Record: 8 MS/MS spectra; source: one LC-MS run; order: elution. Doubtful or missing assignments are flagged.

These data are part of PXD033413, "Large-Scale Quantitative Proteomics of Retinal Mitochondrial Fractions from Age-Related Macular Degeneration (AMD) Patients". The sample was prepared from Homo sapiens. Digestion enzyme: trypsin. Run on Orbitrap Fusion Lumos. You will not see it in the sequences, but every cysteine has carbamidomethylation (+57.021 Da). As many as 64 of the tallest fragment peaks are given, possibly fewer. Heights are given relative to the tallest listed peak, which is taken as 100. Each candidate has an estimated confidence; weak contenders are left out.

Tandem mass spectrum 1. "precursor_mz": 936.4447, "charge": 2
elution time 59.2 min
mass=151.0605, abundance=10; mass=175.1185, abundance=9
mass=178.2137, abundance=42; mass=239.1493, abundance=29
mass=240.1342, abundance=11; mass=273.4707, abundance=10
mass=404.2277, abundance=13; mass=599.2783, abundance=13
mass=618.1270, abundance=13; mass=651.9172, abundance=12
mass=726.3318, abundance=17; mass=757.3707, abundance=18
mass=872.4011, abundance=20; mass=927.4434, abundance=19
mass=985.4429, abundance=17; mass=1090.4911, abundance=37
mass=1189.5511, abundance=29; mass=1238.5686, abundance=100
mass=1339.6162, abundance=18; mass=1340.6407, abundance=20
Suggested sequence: QKFETPGVMQFSSEEK (prob. 90%)
Matched intensity: 53% | Backbone bonds with an ion: 6 of 15 | Organism: Homo sapiens | Stretches of unproven order: K2-F3, P6-V8, M9-Q10, F11-K16
Labelled peaks: y11 (1238.57), b2-H2O (239.15), y15++ (872.40), prec-H2O++ (927.44), y12 (1339.62), y6 (726.33), y8 (985.44), b3 (404.23), b2-NH3 (240.13)

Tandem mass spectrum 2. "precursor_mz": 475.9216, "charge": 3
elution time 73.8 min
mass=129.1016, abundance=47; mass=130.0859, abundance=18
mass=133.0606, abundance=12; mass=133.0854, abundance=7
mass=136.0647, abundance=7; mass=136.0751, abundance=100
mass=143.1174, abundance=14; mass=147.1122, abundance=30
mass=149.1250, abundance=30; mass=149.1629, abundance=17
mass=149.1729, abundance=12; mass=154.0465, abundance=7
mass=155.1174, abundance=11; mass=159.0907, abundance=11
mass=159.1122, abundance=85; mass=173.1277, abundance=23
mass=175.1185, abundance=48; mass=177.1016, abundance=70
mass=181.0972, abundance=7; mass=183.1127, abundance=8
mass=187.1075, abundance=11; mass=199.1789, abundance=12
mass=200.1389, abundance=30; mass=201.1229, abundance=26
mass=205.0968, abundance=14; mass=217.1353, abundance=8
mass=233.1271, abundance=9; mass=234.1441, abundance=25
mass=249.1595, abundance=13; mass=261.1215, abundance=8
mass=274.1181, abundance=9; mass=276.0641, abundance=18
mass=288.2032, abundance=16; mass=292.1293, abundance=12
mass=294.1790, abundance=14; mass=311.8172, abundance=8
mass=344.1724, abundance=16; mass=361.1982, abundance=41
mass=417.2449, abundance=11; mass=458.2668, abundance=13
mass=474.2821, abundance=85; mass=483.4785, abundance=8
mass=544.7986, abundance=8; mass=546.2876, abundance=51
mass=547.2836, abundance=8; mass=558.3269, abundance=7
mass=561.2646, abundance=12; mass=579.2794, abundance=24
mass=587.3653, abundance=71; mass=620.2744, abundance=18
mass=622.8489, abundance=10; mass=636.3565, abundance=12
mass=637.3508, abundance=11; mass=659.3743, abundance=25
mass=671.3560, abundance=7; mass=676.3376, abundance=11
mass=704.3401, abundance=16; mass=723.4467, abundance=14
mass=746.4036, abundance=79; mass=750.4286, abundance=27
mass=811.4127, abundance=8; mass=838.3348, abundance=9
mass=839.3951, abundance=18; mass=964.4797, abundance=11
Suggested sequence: AKYDTPYIIWR (prob. 99%)
Matched intensity: 35% | Backbone bonds with an ion: 7 of 10 | Organism: Homo sapiens | Stretches of unproven order: A1-K2, Y3-T5
Labelled peaks: imm(Y) (136.08), y3 (474.28), y4 (587.37), y1 (175.12), y2 (361.20), b2 (200.14), y5 (750.43), b5 (579.28), b7 (839.40), y2-NH3 (344.17), b5-H2O (561.26), b6 (676.34), imm(W) (159.09), b2-NH3 (183.11)
Looks chimeric with: GFSLEELR (2+, m/z 475.75): b2 (205.10), y2 (288.20), b3 (292.13), y3 (417.24), y4 (546.29), y5 (659.37), y6 (746.40)

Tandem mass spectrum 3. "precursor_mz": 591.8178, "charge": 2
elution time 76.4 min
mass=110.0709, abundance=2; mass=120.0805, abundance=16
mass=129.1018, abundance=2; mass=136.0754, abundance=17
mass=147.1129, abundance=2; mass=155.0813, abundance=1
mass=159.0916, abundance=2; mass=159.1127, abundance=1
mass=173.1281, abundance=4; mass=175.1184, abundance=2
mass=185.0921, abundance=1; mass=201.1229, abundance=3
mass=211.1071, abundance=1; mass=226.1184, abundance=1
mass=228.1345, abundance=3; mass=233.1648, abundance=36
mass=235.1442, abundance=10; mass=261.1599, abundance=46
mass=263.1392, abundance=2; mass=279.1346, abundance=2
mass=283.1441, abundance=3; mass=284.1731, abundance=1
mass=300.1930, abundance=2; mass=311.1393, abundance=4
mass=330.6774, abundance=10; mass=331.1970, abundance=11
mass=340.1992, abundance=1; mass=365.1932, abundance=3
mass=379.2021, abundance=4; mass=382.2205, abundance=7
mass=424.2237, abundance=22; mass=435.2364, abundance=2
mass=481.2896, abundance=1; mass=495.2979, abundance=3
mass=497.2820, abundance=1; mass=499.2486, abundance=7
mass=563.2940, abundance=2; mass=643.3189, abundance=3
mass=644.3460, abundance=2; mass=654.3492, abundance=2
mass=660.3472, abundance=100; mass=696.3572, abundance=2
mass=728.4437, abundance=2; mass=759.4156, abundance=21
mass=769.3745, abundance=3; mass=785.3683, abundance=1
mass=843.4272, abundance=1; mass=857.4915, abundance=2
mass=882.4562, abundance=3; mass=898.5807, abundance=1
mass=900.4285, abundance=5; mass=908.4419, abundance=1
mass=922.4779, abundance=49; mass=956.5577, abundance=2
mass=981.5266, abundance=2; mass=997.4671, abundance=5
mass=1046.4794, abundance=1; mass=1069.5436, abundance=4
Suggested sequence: IKM[Oxidation]NGKAYNK (prob. 40%); or none of these (prob. 60%)
Labelled peaks: b8 (922.48), y2 (261.16), y3 (424.22), b7 (759.42), imm(Y) (136.08), y9 (1069.54), y1 (147.11), y1-H2O (129.10)

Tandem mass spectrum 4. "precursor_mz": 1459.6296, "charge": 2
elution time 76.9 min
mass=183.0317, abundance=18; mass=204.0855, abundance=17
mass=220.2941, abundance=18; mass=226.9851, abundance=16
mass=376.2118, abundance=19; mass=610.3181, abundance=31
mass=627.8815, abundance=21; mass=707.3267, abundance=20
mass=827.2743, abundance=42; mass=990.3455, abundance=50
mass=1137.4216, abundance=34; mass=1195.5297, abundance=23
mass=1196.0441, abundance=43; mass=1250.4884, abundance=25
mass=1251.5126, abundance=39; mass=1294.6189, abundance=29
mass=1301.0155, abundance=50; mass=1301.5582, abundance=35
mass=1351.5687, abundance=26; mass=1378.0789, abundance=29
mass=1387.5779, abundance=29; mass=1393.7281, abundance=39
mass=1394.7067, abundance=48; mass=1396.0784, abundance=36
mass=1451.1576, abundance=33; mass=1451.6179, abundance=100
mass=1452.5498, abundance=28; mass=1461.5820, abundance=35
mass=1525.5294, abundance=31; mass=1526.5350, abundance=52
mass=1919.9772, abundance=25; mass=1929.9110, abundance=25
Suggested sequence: [Gln->pyro-Glu]-QMGTECHYFICDVGNREEVYQTAK (prob. 90%)
Matched intensity: 37% | Backbone bonds with an ion: 7 of 23 | Organism: Homo sapiens | Stretches of unproven order: Q1-H7, C11-D12, G14-V19, Y20-K24
Labelled peaks: b12 isotope (1526.54), b8 (990.35), b7 (827.27), y12 (1393.73), y21-NH3++ (1301.56), b9 (1137.42), b12 (1525.53), y5 (610.32), y11 (1294.62), b23-NH3++ (1378.08), b10 (1250.49)

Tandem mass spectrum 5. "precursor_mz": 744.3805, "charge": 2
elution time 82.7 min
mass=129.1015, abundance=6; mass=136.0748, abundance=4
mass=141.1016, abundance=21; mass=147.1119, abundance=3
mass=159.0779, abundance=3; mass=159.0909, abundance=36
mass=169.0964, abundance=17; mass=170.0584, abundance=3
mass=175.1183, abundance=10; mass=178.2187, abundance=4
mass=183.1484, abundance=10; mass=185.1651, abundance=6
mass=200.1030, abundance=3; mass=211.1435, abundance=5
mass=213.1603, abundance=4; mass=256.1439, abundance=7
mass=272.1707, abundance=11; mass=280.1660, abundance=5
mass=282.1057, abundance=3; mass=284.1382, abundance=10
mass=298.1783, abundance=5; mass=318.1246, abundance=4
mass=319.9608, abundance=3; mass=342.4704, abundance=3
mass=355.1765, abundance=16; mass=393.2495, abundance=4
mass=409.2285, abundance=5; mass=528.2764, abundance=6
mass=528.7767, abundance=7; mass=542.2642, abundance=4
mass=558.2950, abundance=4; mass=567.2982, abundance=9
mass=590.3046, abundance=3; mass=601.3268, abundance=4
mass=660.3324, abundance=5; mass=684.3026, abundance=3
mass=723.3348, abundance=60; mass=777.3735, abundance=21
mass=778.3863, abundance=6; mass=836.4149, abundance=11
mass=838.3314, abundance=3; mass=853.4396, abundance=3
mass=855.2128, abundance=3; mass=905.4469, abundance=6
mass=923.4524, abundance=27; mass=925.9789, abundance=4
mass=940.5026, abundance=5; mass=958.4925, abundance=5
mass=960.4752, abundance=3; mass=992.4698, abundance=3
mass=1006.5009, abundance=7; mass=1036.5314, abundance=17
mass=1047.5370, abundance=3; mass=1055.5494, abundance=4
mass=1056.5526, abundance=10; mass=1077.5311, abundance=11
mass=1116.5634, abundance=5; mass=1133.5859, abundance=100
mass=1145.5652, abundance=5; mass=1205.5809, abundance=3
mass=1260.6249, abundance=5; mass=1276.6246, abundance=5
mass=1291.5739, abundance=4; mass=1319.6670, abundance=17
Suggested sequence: APWPLSLPGCPHR (prob. 99%)
Matched intensity: 65% | Backbone bonds with an ion: 8 of 12 | Organism: Homo sapiens | Stretches of unproven order: A1-P2, P8-C10, P11-H12
Labelled peaks: y10 (1133.59), y6 (723.33), imm(W) (159.09), y8 (923.45), a2 (141.10), b2 (169.10), y11 (1319.67), y9 (1036.53), b3 (355.18), y7 (836.41), y1 (175.12), int(PL-CO) (183.15), int(PW) (284.14), y10++ (567.30), int(PW-CO) (256.14), y8-H2O (905.45), int(PL) (211.14), y10-NH3 (1116.56), y3 (409.23), y11++ (660.33), y10-H2O++ (558.30)

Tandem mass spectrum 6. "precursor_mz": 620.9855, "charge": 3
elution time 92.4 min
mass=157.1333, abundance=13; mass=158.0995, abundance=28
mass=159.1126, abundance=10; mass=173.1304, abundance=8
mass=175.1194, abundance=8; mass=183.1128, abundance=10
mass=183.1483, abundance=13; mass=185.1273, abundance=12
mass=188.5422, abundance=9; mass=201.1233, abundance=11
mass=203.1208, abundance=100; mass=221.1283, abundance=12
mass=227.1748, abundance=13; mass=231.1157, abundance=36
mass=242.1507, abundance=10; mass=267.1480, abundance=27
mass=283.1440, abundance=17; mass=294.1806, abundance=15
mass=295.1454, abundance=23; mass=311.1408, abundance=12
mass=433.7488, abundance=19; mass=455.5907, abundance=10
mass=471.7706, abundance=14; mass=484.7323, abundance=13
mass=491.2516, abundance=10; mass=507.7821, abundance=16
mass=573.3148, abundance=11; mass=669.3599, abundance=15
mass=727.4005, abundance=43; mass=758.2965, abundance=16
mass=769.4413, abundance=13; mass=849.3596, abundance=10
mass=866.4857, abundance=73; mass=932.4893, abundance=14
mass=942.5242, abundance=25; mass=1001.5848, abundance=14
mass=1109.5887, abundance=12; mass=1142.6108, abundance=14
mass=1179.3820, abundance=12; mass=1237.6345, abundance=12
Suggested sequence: MVFFVQNEPPHQIFK (prob. 90%)
Matched intensity: 39% | Backbone bonds with an ion: 6 of 14 | Organism: Homo sapiens | Stretches of unproven order: M1-V2, F3-V5, N7-E8, P10-I13, F14-K15
Labelled peaks: a2 (203.12), y7 (866.49), b2 (231.12), y7++ (433.75), y2 (294.18), y6 (769.44), y9 (1109.59), y10 (1237.63), int(PPHQI) (573.31)

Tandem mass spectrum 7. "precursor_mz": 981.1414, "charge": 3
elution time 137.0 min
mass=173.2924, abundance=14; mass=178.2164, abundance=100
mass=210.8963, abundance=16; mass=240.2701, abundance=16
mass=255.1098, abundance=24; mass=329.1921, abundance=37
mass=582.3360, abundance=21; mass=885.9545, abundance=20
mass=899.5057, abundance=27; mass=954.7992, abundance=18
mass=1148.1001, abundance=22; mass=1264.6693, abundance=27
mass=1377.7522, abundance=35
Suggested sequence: AEEM[Oxidation]GNPDASYNLGVLHLDGIFPGVPGR (prob. 60%); or none of these (prob. 40%)
Labelled peaks: y3 (329.19), y13 (1377.75), y12 (1264.67), y9 (899.51), y6 (582.34)

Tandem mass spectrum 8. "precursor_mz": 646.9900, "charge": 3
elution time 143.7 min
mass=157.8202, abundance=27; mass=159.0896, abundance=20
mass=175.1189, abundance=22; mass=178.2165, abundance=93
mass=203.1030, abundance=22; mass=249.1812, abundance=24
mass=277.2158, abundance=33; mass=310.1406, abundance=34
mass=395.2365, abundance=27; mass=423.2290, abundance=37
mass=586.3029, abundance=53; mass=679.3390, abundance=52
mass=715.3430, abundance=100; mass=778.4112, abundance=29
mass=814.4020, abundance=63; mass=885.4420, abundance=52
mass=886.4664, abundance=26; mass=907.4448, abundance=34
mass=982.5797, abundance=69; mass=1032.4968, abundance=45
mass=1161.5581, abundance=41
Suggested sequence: QQPPDLVEFAVEYFTR (prob. 99%)
Matched intensity: 62% | Backbone bonds with an ion: 9 of 15 | Organism: Homo sapiens | Stretches of unproven order: Q1-L6, F14-T15
Labelled peaks: y5 (715.34), y6 (814.40), y4 (586.30), y7 (885.44), b6 (679.34), y8 (1032.50), y9 (1161.56), y3 (423.23), int(PPD) (310.14), b8 (907.44), b7 (778.41), y1 (175.12)